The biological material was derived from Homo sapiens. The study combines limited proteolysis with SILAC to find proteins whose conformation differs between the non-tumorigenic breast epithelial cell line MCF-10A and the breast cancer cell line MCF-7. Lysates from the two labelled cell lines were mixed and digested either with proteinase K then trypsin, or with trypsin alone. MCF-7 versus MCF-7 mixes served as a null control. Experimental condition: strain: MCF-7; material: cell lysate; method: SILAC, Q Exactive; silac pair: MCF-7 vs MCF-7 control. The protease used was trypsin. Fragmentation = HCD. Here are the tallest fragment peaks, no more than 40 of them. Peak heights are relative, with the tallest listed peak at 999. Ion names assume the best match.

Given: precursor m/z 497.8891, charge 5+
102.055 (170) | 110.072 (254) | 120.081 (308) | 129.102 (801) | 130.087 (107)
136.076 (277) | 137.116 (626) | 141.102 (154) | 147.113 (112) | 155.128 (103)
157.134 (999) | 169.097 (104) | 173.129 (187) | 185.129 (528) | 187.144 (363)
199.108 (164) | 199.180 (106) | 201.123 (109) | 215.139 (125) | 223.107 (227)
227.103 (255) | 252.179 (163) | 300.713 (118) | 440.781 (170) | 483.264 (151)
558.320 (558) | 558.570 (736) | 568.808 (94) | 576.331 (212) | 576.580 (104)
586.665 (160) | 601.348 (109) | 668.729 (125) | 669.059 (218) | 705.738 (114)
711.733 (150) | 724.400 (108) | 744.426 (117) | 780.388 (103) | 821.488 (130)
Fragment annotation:
y1: 147.11
y5^2: 300.71
y11^2: 601.35
y16^2: 821.49
y19^3: 668.73
y20^3: 711.73
b2: 185.13
y1-H2O: 129.10
y1-NH3: 130.09
y2-NH3: 201.12
a2: 157.13
immonium E: 102.06
immonium Y: 136.08
y19^3 M+1: 669.06
Call: ALAPEYAKAAGKLKAEGSEIRLAK - high, 90%
PTMs: none
Elemental formula: C111H189N31O33
Precursor mass error: +1.1 ppm
Explained intensity: 41%
Precursor neutral mass: 2484.409 Da